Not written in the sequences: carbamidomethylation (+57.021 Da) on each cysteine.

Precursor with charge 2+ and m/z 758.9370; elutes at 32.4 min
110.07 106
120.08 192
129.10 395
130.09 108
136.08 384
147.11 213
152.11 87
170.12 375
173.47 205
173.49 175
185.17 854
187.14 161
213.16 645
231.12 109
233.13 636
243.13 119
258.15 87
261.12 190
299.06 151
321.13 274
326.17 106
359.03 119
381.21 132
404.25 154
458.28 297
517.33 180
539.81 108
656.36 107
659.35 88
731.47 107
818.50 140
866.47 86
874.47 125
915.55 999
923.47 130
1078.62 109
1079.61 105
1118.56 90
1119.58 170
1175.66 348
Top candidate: VLEPYPSK(+86.04)LSGLK [0.90]
Matched intensity: 67%
Bonds covered: 9 of 12
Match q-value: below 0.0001
Observed mass: 1515.859 Da
Peak identities:
915.55	y8
185.17	a2
213.16	b2
233.13	int PY-CO
129.10	y1-H2O
136.08	imm. Y
1175.66	y10
458.28	y8 2+
147.11	y1
261.12	int PY
517.33	y5
404.25	y4
818.50	y7
243.13	int LE
1078.62	y9
130.09	y1-NH3
539.81	y9 2+
731.47	y6
656.36	int PSK(+86.04)LSG
258.15	int LSG

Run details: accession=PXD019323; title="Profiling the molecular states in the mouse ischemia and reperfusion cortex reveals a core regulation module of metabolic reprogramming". The sample under study is from Mus musculus. For digestion, trypsin was used. How were the spectra acquired? On Q Exactive Plus, using HCD.